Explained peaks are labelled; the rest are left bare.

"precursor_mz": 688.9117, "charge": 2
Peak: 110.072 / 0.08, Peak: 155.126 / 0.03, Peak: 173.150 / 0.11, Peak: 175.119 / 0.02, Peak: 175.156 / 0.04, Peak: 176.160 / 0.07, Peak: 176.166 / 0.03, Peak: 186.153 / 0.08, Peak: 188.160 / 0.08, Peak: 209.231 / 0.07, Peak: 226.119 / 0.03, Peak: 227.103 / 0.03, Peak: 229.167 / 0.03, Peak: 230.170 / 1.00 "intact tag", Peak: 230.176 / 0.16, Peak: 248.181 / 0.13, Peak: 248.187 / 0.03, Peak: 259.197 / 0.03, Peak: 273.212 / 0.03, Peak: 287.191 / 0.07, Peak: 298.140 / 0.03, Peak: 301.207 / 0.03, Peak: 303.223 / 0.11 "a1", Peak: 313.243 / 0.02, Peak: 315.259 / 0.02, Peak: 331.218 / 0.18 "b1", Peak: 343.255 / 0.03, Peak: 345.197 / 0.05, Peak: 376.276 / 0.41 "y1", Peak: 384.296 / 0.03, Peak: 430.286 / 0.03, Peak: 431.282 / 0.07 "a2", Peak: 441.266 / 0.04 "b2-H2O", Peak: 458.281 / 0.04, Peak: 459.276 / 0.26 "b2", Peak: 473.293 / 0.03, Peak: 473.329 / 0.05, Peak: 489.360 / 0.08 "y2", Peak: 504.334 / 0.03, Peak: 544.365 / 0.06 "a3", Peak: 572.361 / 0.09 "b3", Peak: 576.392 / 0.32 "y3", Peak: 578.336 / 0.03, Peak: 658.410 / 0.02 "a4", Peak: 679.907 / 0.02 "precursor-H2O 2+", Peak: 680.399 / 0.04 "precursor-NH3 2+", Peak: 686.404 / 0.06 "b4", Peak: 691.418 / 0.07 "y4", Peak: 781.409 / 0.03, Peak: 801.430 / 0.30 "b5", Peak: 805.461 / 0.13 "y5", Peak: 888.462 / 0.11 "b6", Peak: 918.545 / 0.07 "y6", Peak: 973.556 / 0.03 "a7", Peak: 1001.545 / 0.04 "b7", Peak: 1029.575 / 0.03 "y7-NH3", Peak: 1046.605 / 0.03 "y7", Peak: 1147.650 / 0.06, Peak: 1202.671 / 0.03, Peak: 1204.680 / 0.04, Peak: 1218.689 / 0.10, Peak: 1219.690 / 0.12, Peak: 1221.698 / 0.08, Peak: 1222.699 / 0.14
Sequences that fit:
  [+229.1629]-TQLNDSLK[+229.1629] (almost certain)
Modifications: a TMT 6/10/11-plex tag on the N-terminus and a TMT 6/10/11-plex tag on K8
Elemental formula: C54[13C]8H107N13[15N]2O19
Calculated mass: 1375.8077 Da
Explained intensity: 62%
Bonds covered: 7 of 7
From protein: Golgin subfamily B member 1 (GOLGB1, Q14789)
Residues: 3032-3039
Organism: Homo sapiens

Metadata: This one is from Homo sapiens. The sample: run type: fraction series; material: cells; fraction: 4. Protein digestion was performed with trypsin. Peptides were fragmented with HCD and the spectra were recorded on Q Exactive HF.